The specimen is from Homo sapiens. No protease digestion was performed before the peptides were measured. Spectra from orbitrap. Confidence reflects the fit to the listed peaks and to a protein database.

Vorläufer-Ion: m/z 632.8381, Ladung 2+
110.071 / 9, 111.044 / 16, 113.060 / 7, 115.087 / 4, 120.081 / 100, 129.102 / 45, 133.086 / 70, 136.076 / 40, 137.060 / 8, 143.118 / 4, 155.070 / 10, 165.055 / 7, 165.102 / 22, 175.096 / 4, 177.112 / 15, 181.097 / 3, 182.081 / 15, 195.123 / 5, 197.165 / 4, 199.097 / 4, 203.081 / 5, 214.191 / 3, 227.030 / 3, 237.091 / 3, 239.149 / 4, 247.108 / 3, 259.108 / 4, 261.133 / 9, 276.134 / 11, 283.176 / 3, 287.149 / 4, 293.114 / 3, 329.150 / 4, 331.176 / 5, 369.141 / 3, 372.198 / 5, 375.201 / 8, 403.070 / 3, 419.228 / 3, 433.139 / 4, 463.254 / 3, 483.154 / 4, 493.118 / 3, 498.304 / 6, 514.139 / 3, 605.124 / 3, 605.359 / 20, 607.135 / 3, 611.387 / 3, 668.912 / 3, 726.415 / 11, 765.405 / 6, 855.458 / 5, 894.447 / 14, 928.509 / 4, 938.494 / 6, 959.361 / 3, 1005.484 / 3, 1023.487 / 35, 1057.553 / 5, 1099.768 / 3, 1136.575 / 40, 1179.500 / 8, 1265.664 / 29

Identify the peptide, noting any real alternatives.
KLEEQIRWY, 99%

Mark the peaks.
136.076 = imm Y, 182.081 = y1, 214.191 = a2, 765.405 = y5, 894.447 = y6, 1005.484 = y7-H2O, 1023.487 = y7, 1136.575 = y8